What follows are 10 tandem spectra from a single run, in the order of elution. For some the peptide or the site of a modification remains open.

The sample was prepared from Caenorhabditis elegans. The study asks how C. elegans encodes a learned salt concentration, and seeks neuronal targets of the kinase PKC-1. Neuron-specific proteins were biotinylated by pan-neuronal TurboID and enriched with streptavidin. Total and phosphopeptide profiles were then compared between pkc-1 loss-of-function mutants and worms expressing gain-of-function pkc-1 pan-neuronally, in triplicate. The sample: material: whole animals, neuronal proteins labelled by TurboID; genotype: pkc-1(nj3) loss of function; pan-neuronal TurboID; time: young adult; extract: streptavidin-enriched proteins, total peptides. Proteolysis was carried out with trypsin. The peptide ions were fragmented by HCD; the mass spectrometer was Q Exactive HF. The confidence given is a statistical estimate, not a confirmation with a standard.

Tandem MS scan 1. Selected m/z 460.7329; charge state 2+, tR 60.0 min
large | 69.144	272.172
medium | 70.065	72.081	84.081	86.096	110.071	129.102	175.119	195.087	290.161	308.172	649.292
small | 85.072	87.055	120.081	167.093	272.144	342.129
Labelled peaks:
m/z 70.065: immonium P
m/z 86.096: immonium L/I
m/z 110.071: immonium H
m/z 167.093: a2
m/z 175.119: y1
m/z 195.087: b2
m/z 272.172: y2
m/z 290.161: b3-18
m/z 308.172: b3
m/z 342.129: internal PED
m/z 649.292: b6
Likeliest peptide: HGLPEDPR
Confidence in the match: 0.98
Modifications: none
Intensity explained: 65%

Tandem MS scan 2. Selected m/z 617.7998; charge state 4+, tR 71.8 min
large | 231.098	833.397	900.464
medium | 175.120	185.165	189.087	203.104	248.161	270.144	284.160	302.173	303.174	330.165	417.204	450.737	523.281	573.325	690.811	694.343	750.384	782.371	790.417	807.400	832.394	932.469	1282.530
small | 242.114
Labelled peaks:
m/z 242.114: b3-18
m/z 248.161: y2
m/z 330.165: internal VET
m/z 450.737: y8^2
m/z 573.325: y5
m/z 833.397: b16^2
m/z 900.464: y8
Likeliest peptide: GTTEGGDHLSNEELKPTEPVETK
Confidence in the match: 0.60
Other candidates: something else [0.40]

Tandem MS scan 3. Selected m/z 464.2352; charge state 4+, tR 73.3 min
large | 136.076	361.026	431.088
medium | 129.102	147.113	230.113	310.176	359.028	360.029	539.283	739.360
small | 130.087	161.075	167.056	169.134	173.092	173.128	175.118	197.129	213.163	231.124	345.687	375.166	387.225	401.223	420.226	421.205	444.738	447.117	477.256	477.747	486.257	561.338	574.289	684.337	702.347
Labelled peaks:
m/z 129.102: y1-18
m/z 130.087: y1-17
m/z 136.076: immonium Y
m/z 147.113: y1
m/z 310.176: y2
m/z 401.223: b7^2
m/z 420.226: y3-18
m/z 421.205: y3-17
m/z 444.738: b8^2
m/z 486.257: b9-18^2
m/z 539.283: y4
m/z 684.337: y5-18
m/z 702.347: y5
Likeliest peptide: KHGVEHLSTYYTQYK
Confidence in the match: 0.90
Modifications: none
Intensity explained: 43%

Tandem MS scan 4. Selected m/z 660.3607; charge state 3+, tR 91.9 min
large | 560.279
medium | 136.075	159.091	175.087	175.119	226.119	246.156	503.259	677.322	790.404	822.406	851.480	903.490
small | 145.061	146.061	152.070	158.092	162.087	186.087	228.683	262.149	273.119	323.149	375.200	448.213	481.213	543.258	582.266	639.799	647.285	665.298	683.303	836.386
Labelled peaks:
m/z 158.092: y1-17
m/z 175.119: y1
m/z 262.149: y2
m/z 448.213: y4
m/z 677.322: y6
m/z 790.404: y7
m/z 851.480: b8
m/z 903.490: y8
Likeliest peptide: RPGEIIANPQLITQGESR
Confidence in the match: 0.90
Modifications: none
Intensity explained: 27%

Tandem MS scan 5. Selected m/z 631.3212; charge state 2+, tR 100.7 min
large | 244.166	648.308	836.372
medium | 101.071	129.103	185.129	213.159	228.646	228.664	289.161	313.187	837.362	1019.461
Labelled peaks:
m/z 101.071: immonium Q
m/z 185.129: b2
m/z 289.161: y2
m/z 313.187: b3
m/z 648.308: y5
m/z 836.372: y7
Likeliest peptide: LAQIGMPFDNR
Confidence in the match: 0.99
Modifications: none
Intensity explained: 55%

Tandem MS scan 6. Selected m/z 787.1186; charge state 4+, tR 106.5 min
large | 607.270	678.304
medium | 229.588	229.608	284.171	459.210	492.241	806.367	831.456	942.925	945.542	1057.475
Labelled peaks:
m/z 459.210: y8-17^2
m/z 492.241: y4
m/z 607.270: y5
m/z 678.304: y6
m/z 806.367: y7
m/z 942.925: b15^2
Likeliest peptide: KNIWANFTEEQHQEEVEVQQADTSER
Confidence in the match: 0.60
Other candidates: something else [0.40]

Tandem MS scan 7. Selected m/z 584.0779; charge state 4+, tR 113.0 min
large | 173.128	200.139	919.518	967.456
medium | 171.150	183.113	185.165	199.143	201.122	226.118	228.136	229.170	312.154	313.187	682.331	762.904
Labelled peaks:
m/z 171.150: a2
m/z 199.143: b2
m/z 228.136: internal IGG
m/z 313.187: b3
m/z 762.904: y14^2
m/z 919.518: y8
Likeliest peptide: VVNIGGLGVGFDSAKPLTGEFKK
Confidence in the match: 0.60
Other candidates: something else [0.40]

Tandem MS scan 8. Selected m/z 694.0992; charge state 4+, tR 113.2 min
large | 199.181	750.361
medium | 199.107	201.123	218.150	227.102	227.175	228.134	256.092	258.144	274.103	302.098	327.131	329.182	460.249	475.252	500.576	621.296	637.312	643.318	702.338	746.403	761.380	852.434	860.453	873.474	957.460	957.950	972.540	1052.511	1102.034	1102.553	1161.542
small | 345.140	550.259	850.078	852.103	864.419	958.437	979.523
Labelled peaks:
m/z 199.181: a2
m/z 201.123: y2-17
m/z 218.150: y2
m/z 227.175: b2
m/z 256.092: internal ADS-18
m/z 258.144: internal SAV
m/z 274.103: internal ADS
m/z 345.140: internal ADSA
m/z 873.474: y8
m/z 972.540: y9
m/z 1052.511: y19^2
m/z 1102.034: y20^2
m/z 1102.553: b11-18
Likeliest peptide: LLADSAVSFTDHC[Carbamidomethyl]VDGIVANKDNIAK
Confidence in the match: 0.60
Other candidates: something else [0.40]

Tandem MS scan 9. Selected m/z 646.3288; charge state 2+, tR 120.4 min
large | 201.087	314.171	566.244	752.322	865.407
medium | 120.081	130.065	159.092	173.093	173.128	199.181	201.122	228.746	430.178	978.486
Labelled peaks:
m/z 159.092: immonium W
m/z 173.093: a2
m/z 201.087: b2
m/z 314.171: b3
m/z 566.244: y4
m/z 752.322: y5
m/z 865.407: y6
m/z 978.486: y7
Likeliest peptide: EALLLWC[Carbamidomethyl]QMK
Confidence in the match: 0.99
Modifications: carbamidomethylation on C7
Intensity explained: 71%

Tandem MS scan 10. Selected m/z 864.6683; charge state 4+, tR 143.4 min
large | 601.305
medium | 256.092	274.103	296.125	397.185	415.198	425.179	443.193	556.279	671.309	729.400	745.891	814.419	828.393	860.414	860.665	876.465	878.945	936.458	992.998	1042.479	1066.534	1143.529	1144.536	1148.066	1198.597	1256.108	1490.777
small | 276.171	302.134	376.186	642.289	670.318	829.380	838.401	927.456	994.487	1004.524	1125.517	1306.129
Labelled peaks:
m/z 256.092: internal DAS-18
m/z 274.103: internal DAS
m/z 276.171: internal FK
m/z 296.125: b3-17
m/z 302.134: internal SVD
m/z 376.186: internal FLD
m/z 443.193: b4-17
m/z 556.279: b5-17
m/z 601.305: y5
m/z 670.318: b6-18
m/z 671.309: b6-17
m/z 729.400: y6
m/z 745.891: y12^2
m/z 814.419: y13^2
m/z 828.393: b8-18
m/z 829.380: b8-17
m/z 860.414: precursor-17^4
m/z 860.665: precursor-17^4 iso1
m/z 876.465: y7
m/z 878.945: y14^2
m/z 927.456: b9-18
m/z 936.458: y15^2
m/z 992.998: y16^2
m/z 1004.524: y8
m/z 1042.479: b10-18
m/z 1066.534: y17^2
m/z 1143.529: b11-18
m/z 1144.536: b11-18 iso1
m/z 1148.066: y18^2
m/z 1198.597: y19^2
m/z 1256.108: y20^2
m/z 1490.777: y12
Likeliest peptide: QPSFLDASVDTYFIDEHPELFQFKPSQNR
Confidence in the match: 0.90
Modifications: none
Intensity explained: 85%